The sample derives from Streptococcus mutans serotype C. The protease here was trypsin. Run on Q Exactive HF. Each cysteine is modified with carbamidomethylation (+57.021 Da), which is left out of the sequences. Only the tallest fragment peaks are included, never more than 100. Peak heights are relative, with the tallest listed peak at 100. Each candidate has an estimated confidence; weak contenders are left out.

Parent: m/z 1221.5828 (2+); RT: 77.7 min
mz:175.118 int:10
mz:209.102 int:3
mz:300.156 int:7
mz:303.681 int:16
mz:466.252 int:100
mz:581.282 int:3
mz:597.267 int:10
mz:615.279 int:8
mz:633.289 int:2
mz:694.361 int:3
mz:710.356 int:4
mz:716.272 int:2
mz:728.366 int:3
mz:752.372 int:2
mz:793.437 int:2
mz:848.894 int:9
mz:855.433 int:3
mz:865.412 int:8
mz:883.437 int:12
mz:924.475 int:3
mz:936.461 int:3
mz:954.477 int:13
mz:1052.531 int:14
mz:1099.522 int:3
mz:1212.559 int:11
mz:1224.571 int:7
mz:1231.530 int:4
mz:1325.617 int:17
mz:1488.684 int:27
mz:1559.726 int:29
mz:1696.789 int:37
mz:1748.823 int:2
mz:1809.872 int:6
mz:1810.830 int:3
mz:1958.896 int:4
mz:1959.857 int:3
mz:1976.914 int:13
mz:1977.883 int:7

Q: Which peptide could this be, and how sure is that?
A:
#1 EGLMTTIHAYTGDQMVLDGPHR	99%

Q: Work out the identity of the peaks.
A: 175.118 y1; 209.102 HA internal; 300.156 b3; 466.252 y4; 581.282 y5; 615.279 b6-H2O; 633.289 b6; 694.361 y6; 728.366 b7-H2O; 793.437 y7; 848.894 y15 2+; 865.412 b8-H2O; 883.437 b8; 924.475 y8; 936.461 b9-H2O; 954.477 b9; 1052.531 y9; 1099.522 b10-H2O; 1212.559 p-H2O 2+; 1224.571 y11; 1325.617 y12; 1488.684 y13; 1559.726 y14; 1696.789 y15; 1748.823 b16; 1809.872 y16; 1958.896 b18-H2O; 1959.857 b18-NH3; 1976.914 b18